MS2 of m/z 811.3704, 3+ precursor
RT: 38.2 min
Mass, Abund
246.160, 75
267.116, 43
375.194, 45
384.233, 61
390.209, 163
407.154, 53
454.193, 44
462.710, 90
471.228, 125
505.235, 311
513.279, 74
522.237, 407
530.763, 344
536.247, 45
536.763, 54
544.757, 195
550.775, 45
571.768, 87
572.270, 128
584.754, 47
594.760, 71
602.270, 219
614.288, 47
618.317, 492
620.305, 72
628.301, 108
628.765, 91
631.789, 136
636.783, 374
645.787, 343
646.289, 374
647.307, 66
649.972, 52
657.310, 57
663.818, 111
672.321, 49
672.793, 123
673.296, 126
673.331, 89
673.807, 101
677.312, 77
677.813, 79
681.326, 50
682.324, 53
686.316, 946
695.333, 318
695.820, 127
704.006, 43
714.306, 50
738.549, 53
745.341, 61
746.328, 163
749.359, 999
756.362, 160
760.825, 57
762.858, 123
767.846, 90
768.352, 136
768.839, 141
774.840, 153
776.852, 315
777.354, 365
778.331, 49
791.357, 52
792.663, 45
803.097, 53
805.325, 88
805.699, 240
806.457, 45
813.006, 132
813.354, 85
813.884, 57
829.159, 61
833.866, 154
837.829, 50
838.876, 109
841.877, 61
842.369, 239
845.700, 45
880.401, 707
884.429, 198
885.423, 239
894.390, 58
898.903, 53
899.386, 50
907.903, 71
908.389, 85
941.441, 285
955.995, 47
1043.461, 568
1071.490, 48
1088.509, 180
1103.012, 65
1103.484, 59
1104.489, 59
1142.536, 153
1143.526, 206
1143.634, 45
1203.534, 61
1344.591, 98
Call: NIREDQQGFN(deam)SVYMMLDSGAR (0.99)
Mods: deamidation on N10
Theoretical neutral mass: 2431.0896 Da
Backbone bonds with an ion: 16 of 20
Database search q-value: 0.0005
Measured neutral mass: 2431.089 Da
Residues whose order the peaks leave open: N1-R3, S18-G19, A20-R21
Peak identities:
m/z 246.16: y2
m/z 384.23: b3
m/z 390.21: y4
m/z 407.15: GFN(deam)S internal
m/z 462.71: b8-NH3^2
m/z 471.23: b8^2
m/z 505.24: y5
m/z 513.28: b4
m/z 522.24: y9^2
m/z 536.25: b9-NH3^2
m/z 544.76: b9^2
m/z 571.77: y10^2
m/z 602.27: b10^2
m/z 618.32: y6
m/z 628.30: b5
m/z 636.78: b11-H2O^2
m/z 645.79: b11^2
m/z 646.29: b11^2 13C
m/z 672.79: y12^2
m/z 673.30: y12^2 13C
m/z 686.32: b12-H2O^2
m/z 695.33: b12^2
m/z 746.33: y13^2
m/z 749.36: y7
m/z 756.36: b6
m/z 767.85: b13-H2O^2
m/z 768.35: b13-NH3^2
m/z 774.84: y14^2
m/z 776.85: b13^2
m/z 777.35: b13^2 13C
m/z 805.70: parent-NH3^3
m/z 833.87: b14-NH3^2
m/z 838.88: y15^2
m/z 842.37: b14^2
m/z 880.40: y8
m/z 884.43: b7
m/z 894.39: y16-NH3^2
m/z 898.90: b15-H2O^2
m/z 899.39: b15-NH3^2
m/z 907.90: b15^2
m/z 941.44: b8
m/z 1043.46: y9
m/z 1071.49: b9-NH3
m/z 1088.51: b9
m/z 1142.54: y10
m/z 1203.53: b10
m/z 1344.59: y12

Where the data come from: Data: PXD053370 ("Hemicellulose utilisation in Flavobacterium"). The biological material was derived from Flavobacterium sp. F52. Protease used: trypsin. Spectra were acquired on Orbitrap Fusion.